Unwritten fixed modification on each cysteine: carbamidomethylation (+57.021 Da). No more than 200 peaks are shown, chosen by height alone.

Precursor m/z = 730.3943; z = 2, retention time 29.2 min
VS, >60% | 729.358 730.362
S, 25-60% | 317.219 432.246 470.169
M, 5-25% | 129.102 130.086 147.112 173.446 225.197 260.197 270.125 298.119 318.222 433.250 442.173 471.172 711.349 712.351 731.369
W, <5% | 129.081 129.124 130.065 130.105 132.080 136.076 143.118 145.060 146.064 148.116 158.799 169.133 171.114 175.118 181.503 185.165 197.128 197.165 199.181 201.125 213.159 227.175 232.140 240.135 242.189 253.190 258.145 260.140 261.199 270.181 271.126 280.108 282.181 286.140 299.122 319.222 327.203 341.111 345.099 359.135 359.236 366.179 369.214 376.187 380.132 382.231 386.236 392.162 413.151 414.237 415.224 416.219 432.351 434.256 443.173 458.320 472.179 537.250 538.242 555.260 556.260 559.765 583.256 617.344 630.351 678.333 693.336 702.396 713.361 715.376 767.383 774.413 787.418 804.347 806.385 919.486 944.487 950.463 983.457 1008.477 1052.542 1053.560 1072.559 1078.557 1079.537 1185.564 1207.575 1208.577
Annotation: none made
Candidate sequences: unknown

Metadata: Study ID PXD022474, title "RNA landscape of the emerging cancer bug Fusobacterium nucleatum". This one is from Fusobacterium nucleatum subsp. nucleatum ATCC 23726. Conditions of this sample: strain: ATCC 23726. Digestion protease: trypsin. Fragmentation: HCD; instrument: Orbitrap Fusion.